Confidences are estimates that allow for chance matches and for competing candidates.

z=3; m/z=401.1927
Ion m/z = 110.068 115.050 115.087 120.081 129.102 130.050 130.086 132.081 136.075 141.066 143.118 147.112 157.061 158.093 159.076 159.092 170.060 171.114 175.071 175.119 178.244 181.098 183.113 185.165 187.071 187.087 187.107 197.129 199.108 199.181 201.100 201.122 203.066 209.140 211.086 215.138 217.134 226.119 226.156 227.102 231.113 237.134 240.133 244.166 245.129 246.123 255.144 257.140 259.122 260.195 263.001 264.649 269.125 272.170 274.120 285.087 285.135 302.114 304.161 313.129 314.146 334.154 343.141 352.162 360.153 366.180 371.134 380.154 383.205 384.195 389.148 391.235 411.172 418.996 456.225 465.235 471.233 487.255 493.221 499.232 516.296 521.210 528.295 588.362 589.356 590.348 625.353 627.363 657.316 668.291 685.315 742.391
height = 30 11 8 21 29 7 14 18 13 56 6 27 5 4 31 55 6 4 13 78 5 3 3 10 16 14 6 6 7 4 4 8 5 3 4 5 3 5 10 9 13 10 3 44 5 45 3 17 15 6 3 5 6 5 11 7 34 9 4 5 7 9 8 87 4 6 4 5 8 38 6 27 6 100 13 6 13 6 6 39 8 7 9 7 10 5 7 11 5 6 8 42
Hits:
1) ADSWDVHFPK - high, 99%
Modified residues: none | Formula: C56H76N14O16 | Monoisotopic mass: 1200.5564 Da | Precursor mass error: -0.1 ppm | Matched intensity: 39% | Bond coverage: 7 of 9 | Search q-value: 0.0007 | Protein: Uncharacterized protein (g.20229, A0A1B6GAM2) | Precursor neutral mass: 1200.556 Da
Annotated peaks:
110.068,imm(H)
120.081,imm(F)
129.102,y1-18
130.086,y1-17
147.112,y1
159.076,a2
159.092,imm(W)
187.071,b2
226.156,y2-18
244.166,y2
264.649,y4(2+)
352.162,int. DVH
371.134,int. DSW-18
389.148,int. DSW
391.235,y3
456.225,y7-17(2+)
499.232,int. DVHF
528.295,y4
627.363,y5
742.391,y6

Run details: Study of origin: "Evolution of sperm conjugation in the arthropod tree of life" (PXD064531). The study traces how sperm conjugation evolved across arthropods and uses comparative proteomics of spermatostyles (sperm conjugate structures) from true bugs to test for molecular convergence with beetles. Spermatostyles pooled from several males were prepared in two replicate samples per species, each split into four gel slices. Conditions of this sample: organism: Cuerna striata; material: spermatostyles (pooled from several males); extract: SDS-PAGE gel slice, in-gel tryptic digest; fraction: gel slice 3. Proteins were subjected to digestion with trypsin. Acquisition was done on Orbitrap Fusion Lumos.